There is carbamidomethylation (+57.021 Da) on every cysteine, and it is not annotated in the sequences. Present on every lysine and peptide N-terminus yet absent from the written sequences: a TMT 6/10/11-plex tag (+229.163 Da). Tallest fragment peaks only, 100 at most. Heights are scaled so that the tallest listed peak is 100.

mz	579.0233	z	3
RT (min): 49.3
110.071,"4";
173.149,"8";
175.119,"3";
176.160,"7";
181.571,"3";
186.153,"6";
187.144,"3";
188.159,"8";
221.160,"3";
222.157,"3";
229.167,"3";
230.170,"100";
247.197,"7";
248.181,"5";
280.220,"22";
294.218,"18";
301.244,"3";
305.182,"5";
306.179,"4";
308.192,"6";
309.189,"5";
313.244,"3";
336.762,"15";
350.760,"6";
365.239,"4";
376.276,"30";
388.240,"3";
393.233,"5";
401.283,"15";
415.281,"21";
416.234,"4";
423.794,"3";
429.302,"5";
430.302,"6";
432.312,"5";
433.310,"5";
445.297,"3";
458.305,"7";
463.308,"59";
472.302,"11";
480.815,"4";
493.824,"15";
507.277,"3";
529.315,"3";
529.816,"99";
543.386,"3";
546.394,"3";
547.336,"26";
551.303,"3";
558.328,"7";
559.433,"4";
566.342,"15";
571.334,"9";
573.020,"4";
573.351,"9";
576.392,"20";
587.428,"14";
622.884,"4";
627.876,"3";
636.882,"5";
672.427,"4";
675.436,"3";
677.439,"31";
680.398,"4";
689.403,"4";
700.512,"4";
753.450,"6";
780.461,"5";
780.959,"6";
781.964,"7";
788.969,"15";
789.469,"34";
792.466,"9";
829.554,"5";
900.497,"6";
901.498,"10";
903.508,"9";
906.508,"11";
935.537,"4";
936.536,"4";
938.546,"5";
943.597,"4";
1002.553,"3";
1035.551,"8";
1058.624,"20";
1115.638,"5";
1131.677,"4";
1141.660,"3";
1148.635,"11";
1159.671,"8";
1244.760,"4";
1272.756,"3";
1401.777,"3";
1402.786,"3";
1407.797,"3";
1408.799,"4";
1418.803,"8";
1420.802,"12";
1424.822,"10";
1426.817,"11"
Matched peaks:
| m/z | ion |
|---|---|
| 376.276 | y1 |
| 463.308 | y2 |
| 576.392 | y3 |
| 677.439 | y4 |
| 792.466 | y5 |
| 906.508 | y6 |
| 1035.551 | y7 |
| 1148.635 | y8 |
| 587.428 | b1 |
| 294.218 | b1^2+ |
| 700.512 | b2 |
| 350.760 | b2^2+ |
| 829.554 | b3 |
| 415.281 | b3^2+ |
| 943.597 | b4 |
| 472.302 | b4^2+ |
| 1058.624 | b5 |
| 529.816 | b5^2+ |
| 1159.671 | b6 |
| 1272.756 | b7 |
| 636.882 | b7^2+ |
| 680.398 | b8^2+ |
| 445.297 | y2-18 |
| 1141.660 | b6-18 |
| 571.334 | b6-18^2+ |
| 627.876 | b7-18^2+ |
| 559.433 | a1 |
| 1131.677 | a6 |
| 1244.760 | a7 |
| 573.020 | prec-18^3+ |
| 573.351 | prec-17^3+ |
| 230.170 | cleaved tag |
Leading candidate: KLENDTISK
Reliability: secure, 99%
Molecular formula: C68[13C]12H138N15[15N]3O23; Error: -0.9 ppm; Matched intensity: 54%; Bond coverage: 8 of 8; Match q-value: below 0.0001; Organism: Mus musculus; Neutral mass: 1734.048 Da

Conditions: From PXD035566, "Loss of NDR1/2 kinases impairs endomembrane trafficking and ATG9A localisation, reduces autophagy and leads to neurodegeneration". The sample derives from Mus musculus. Experimental condition: strain: C57BL/6J background; material: hippocampus; time: postnatal day 20; extract: total proteome (phospho-enrichment flow-through), high-pH reversed-phase fraction; tmt mix: 5 control and 5 Ndr1/2 double knockout hippocampi; fraction: high-pH fraction 4. Cleaved with trypsin. Instrument = Orbitrap Eclipse; fragmentation = HCD.